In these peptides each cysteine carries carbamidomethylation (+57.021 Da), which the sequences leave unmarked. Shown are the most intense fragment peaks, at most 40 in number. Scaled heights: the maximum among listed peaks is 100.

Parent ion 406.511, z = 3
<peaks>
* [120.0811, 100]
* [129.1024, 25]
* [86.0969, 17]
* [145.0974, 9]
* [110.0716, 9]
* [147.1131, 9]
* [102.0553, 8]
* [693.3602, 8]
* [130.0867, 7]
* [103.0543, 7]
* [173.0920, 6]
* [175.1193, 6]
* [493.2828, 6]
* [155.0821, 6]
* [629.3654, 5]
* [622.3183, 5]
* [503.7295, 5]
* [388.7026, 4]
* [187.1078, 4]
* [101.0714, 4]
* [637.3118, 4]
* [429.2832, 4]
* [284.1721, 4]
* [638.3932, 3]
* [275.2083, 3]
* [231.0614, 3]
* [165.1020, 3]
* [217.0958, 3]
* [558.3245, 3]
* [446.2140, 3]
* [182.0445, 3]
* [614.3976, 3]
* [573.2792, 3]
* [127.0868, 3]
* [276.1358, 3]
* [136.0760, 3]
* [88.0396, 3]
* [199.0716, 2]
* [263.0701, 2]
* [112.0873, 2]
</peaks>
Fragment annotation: y1 +K (147.1131); y2 +K (275.2083); y4 +AM(+15.99) (493.2828); y5 +E (622.3183); y6 +A (693.3602); y1-18 (129.1024); y1-17 (130.0867); y4-64 (429.2832); y5-64 (558.3245); y6-64 (629.3654); Imm-D (88.0396); Imm-E (102.0553); Imm-Y (136.0760)
Likeliest peptide: YDDMAEAM(+15.99)KK (0.65); or FDDM(+15.99)AEAM(+15.99)KK (0.25)
Observed mass: 1216.511 Da

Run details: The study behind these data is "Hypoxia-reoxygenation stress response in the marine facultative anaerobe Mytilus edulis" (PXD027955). Taxonomy: Mytilus edulis. Digested with trypsin. Acquisition was done on Q Exactive.